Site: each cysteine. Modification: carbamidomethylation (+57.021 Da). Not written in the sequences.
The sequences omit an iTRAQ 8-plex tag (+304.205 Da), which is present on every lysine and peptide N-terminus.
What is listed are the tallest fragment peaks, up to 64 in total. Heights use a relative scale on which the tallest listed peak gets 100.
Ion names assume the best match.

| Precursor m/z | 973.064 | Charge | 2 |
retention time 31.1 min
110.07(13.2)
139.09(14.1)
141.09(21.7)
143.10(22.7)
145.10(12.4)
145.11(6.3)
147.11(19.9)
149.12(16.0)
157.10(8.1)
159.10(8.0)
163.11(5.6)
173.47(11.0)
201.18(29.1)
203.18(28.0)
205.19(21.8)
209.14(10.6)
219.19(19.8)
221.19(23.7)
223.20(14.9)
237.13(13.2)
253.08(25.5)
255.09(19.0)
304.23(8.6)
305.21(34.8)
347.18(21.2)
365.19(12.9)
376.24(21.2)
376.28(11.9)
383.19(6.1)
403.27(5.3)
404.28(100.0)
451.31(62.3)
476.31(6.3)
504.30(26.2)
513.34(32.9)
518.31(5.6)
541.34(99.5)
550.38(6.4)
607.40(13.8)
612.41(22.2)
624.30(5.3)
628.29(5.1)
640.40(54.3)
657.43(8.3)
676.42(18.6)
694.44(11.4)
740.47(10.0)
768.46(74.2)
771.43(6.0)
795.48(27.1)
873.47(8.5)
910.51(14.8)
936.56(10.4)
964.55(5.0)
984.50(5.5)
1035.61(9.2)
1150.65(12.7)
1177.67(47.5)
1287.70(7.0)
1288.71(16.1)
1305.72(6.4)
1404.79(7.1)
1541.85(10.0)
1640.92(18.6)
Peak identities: y1 +K = 451.31; y2 +V = 550.38; y3 +G = 607.40; y4 +S = 694.44; y5 +T = 795.48; y6 +D = 910.51; y9 +PAV = 1177.67; y10 +Q = 1305.72; y11 +V = 1404.79; y12 +H = 1541.85; y12++ = 771.43; b1 +V = 404.28; b2 +H = 541.34; b3 +V = 640.40; b4 +Q = 768.46; b6 +PA = 936.56; b7 +V = 1035.61; b7++ = 518.31; b8 +D = 1150.65; y4-H2O = 676.42; y10-H2O = 1287.70; y10-NH3 = 1288.71; a1 = 376.28; a2 = 513.34; a3 = 612.41; a4 = 740.47; p-NH3++ = 964.55; int(GV) = 157.10; int(HV-CO) = 209.14; int(HV) = 237.13; int(PAVD) = 383.19; Imm-H = 110.07
Possible sequences:
#1 VHVQPAVDTSGVK: 0.99
Modifications: only the fixed ones
Theoretical neutral mass: 1944.1254 Da
Intensity explained: 60%
Backbone bonds with an ion: 11 of 12
Measured neutral mass: 1944.113 Da
Stretches of unproven order: P5-A6

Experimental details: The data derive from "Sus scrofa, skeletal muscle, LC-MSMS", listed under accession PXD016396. Species sampled: Sus scrofa domesticus. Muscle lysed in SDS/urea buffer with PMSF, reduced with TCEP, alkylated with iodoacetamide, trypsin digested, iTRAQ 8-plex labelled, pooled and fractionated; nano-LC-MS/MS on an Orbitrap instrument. Experimental condition: run type: fraction series; strain: Duroc x Landrace x Large White crossbred; material: longissimus dorsi skeletal muscle; multiplexed diets: control (1.31% lysine), lysine deficiency (0.83% lysine), lysine rescue, pooled reference; fraction: 14. Proteolytic enzyme: trypsin. The spectra come from Orbitrap Fusion, and fragmentation was by HCD.